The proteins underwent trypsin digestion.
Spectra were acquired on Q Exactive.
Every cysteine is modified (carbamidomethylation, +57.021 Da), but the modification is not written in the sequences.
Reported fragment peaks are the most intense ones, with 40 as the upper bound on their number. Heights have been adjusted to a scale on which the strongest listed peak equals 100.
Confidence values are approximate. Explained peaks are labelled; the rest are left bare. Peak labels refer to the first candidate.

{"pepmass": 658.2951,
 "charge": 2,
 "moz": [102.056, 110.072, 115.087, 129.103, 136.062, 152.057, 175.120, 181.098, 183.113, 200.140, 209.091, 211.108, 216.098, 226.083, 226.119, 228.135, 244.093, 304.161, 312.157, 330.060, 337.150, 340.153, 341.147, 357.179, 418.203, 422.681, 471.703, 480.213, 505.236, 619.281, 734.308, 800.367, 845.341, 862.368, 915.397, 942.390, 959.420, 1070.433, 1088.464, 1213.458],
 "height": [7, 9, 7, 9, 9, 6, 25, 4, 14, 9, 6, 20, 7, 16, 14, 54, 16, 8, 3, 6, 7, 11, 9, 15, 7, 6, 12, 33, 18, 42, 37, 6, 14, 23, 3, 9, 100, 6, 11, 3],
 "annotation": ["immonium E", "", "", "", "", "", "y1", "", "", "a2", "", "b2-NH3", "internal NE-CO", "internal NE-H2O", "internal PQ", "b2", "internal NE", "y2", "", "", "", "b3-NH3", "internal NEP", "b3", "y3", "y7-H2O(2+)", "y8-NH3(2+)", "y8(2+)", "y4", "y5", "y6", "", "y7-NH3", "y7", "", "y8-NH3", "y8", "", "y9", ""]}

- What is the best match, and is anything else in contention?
  #1 INEPQDNSNER [secure]

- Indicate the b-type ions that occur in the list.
  b2 and b3.

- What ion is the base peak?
  The signal at m/z 959.420 corresponds to y8, namely the last 8 residues (PQDNSNER), charge 1+.

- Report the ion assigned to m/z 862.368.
  m/z 862.368, ion y7, the last 7 residues (QDNSNER), charge 1+.